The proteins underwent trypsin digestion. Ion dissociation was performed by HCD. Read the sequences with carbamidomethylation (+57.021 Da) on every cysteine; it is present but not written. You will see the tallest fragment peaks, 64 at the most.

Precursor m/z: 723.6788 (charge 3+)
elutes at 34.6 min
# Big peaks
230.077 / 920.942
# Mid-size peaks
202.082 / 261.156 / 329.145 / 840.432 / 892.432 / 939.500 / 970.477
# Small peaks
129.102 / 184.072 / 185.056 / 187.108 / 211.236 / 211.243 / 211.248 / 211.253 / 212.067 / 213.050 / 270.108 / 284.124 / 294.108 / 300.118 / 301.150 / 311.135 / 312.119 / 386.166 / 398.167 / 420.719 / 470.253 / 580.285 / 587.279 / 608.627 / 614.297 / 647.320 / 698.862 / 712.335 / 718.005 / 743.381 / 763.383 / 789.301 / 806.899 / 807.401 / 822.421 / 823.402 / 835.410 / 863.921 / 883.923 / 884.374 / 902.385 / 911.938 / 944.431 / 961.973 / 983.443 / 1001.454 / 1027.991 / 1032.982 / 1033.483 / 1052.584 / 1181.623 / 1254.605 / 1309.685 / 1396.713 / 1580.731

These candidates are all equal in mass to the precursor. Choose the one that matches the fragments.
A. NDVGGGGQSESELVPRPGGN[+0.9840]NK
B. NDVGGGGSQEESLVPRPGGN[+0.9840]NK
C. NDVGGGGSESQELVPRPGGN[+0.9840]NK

C - NDVGGGGSESQELVPRPGGN[+0.9840]NK. Matched b and y ions per candidate: 19 for A, 19 for B and 23 for C.

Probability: 0.95
Marked peaks:
129.102 → y1-H2O
202.082 → a2
212.067 → b2-H2O
213.050 → b2-NH3
230.077 → b2
261.156 → y2
301.150 → a3
311.135 → b3-H2O
312.119 → b3-NH3
329.145 → b3
386.166 → b4
420.719 → y8^2
470.253 → y9^2
580.285 → internal-PRPGGN[+0.9840]
587.279 → y6
614.297 → y19^3
647.320 → y20^3
698.862 → y13^2
718.005 → precursor-NH3^3
743.381 → y7
763.383 → y14^2
806.899 → y15^2
807.401 → y15^2+i
823.402 → y8-NH3
835.410 → y16^2
840.432 → y8
863.921 → y17^2
883.923 → y18-NH3^2
892.432 → y18^2
911.938 → y19-H2O^2
920.942 → y19^2
939.500 → y9
970.477 → y20^2
1027.991 → y21^2
1052.584 → y10
1181.623 → y11
1309.685 → y12
1396.713 → y13